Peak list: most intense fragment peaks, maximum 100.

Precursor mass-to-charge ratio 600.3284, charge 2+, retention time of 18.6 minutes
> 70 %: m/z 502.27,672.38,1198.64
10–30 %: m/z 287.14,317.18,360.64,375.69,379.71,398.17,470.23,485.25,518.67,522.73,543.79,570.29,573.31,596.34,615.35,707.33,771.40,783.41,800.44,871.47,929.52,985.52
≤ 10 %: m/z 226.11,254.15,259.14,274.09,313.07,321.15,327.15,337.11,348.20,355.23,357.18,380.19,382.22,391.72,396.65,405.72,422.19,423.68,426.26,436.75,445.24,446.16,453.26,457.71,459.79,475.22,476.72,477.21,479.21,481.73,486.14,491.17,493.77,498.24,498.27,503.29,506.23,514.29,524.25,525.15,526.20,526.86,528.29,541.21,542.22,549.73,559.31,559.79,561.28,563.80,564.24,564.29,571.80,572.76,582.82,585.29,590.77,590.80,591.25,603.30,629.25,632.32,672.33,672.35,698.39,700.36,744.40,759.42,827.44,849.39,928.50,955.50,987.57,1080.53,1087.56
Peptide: ITGGAQGLGAAAGR, secure
Precursor mass error: +0.3 ppm; From protein: D-xylose 1-dehydrogenase (CCNA_00246, A0A0H3C5H2); Species: Caulobacter vibrioides; Termini: one end was not made by the enzyme; Residues the ladder does not order: G9-R14
Interpreted peaks:
254.15	b3-H2O
287.14	internal TGGA
382.22	b5-H2O
485.25	y6-NH3
502.27	y6
543.79	y13 2+
585.29	b7
615.35	y7
672.38	y8
698.39	b8
783.41	y9-NH3
800.44	y9
871.47	y10
928.50	y11
985.52	y12

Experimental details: The material is from Caulobacter vibrioides NA1000. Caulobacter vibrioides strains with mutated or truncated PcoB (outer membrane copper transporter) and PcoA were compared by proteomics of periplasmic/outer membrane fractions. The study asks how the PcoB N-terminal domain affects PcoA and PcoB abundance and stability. Conditions of this sample: strain: NA1000; medium: PYE. The digest was prepared with trypsin. Note that the instrument was timsTOF Pro.